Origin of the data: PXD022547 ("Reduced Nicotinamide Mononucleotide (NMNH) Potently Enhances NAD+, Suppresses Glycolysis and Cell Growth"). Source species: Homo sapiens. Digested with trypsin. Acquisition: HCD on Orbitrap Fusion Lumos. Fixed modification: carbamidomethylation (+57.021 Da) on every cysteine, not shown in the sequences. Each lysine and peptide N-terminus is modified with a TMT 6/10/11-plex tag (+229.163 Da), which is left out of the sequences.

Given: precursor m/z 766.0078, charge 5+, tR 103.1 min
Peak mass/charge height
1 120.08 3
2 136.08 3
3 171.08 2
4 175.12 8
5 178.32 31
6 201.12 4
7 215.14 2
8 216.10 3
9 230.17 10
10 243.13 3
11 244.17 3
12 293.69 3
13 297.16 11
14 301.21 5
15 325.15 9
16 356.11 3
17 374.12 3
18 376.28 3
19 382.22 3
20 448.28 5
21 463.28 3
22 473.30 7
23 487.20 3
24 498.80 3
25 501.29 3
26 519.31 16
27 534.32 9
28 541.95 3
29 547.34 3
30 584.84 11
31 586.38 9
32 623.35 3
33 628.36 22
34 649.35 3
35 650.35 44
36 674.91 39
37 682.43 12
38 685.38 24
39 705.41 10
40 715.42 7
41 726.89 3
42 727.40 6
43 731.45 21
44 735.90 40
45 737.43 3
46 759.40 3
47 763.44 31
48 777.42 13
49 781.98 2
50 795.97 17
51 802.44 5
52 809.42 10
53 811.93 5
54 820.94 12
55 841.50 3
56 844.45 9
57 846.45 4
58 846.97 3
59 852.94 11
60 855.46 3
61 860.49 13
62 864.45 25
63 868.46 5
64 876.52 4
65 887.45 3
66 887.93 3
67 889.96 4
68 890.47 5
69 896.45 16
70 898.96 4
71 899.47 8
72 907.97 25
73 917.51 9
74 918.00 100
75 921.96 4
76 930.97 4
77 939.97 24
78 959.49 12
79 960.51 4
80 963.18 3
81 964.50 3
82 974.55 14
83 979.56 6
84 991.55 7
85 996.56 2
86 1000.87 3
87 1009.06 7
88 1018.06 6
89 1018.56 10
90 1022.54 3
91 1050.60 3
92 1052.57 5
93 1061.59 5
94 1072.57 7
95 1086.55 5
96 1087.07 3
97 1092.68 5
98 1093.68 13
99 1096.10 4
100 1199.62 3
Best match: AFAMIIDKLEEDISSSM(ox)TNSTAASRPPVTLR
Estimated probability: 99%
Theoretical neutral mass: 3825.0058 Da
Precursor mass error: -0.8 ppm
Share of listed intensity explained: 73%
Protein match: Poly(rC)-binding protein 2 (PCBP2, Q15366)
Location: 71-101
Precursor neutral mass: 3825.003 Da
Assignments:
- y1, 175.12
- y6, 682.43
- y8²⁺, 463.28
- y9²⁺, 498.80
- y10²⁺, 534.32
- y11²⁺, 584.84
- y12²⁺, 628.36
- y13²⁺, 685.38
- y14²⁺, 735.90
- y15²⁺, 809.42
- y16²⁺, 852.94
- y17²⁺, 896.45
- y18²⁺, 939.97
- b1, 301.21
- b2, 448.28
- b3, 519.31
- b4, 650.35
- b5, 763.44
- b6, 876.52
- b7, 991.55
- b8²⁺, 674.91
- b9²⁺, 731.45
- b10²⁺, 795.97
- b11²⁺, 860.49
- b12²⁺, 918.00
- b13²⁺, 974.55
- b14²⁺, 1018.06
- b15²⁺, 1061.59
- y10-NH3, 1050.60
- y14-H2O²⁺, 726.89
- y15-CH4SO²⁺, 777.42
- y16-CH4SO²⁺, 820.94
- y17-CH4SO²⁺, 864.45
- y17-H2O²⁺, 887.45
- y17-NH3²⁺, 887.93
- y18-CH4SO²⁺, 907.97
- y18-H2O²⁺, 930.97
- b14-H2O²⁺, 1009.06
- b15-H2O²⁺, 1052.57
- b16-H2O²⁺, 1096.10
- int(IS), 201.12
- int(TL), 215.14
- int(TN), 216.10
- int(LE), 243.13
- int(EED-H2O), 356.11
- int(EED), 374.12
- int(LEED), 487.20
- int(IDK), 586.38
- int(DKLE), 715.42
- immonium F, 120.08
- cleaved tag, 230.17
- b14²⁺+i, 1018.56